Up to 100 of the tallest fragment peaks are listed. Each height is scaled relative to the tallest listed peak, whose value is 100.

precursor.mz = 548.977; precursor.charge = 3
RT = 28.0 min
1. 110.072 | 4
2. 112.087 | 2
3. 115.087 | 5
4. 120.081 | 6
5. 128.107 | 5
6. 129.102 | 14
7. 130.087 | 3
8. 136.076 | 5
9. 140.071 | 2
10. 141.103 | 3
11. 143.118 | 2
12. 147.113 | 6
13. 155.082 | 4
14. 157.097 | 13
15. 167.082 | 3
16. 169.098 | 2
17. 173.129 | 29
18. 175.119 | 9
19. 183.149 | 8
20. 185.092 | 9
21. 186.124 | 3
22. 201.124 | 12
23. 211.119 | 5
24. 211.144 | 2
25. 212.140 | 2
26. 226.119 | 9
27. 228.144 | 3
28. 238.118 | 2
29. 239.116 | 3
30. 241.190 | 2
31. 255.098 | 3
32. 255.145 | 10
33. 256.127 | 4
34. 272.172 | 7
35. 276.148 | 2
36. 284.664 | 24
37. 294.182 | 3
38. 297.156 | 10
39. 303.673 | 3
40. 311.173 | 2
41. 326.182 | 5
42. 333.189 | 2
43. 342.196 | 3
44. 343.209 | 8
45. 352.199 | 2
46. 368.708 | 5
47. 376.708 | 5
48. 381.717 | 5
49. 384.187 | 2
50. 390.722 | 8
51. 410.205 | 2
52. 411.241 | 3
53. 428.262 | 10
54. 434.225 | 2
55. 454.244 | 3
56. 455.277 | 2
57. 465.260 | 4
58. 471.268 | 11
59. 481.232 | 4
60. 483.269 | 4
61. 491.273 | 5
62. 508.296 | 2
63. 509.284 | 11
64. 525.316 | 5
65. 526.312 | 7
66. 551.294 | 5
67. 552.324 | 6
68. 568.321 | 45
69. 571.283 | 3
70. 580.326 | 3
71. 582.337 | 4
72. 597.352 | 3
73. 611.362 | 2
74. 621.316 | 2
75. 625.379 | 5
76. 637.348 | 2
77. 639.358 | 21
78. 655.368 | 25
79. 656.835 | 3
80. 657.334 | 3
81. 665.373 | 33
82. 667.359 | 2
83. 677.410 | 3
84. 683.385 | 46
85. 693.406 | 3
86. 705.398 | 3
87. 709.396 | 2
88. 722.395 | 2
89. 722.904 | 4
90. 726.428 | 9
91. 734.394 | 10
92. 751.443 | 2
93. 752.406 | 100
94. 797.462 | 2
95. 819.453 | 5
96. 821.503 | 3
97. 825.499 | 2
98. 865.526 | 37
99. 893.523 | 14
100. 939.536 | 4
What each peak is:
112.087 Imm-R-NH3
141.103 int AP-CO
155.082 int PG
157.097 int PS-CO
167.082 int PS-H2O
169.098 int AP
173.129 a2
175.119 y1
183.149 int PL-CO
185.092 int PS
201.124 b2
211.144 int PL
226.119 int PQ
228.144 int AR
255.145 y2-NH3
272.172 y2
276.148 y5-NH3^2+
284.664 y5^2+
297.156 int PQA
326.182 y3-NH3
333.189 b7-H2O^2+
342.196 b7^2+
343.209 y3
376.708 y7^2+
381.717 b8-H2O^2+
384.187 int SPQA
390.722 b8^2+
410.205 int PSPQ
428.262 b4
454.244 y4-NH3
471.268 y4
525.316 b5
551.294 y5-NH3
568.321 y5
582.337 b6
637.348 y6-H2O
665.373 b7-H2O
683.385 b7
722.904 y14^2+
734.394 y7-H2O
752.406 y7
865.526 a9
893.523 b9
Sequences that fit:
* SLARPGTPLPSPQAPR: confident
Modified residues: none
Formula: C72H121N23O21
Calculated monoisotopic mass: 1643.9107 Da
Cleavages seen: 12 of 15
Precursor neutral mass: 1643.909 Da

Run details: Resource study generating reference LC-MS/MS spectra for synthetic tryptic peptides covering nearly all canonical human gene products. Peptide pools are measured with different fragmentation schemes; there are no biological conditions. Sample details: run type: standard. Fragment ions were generated by HCD. Source: synthetic peptides.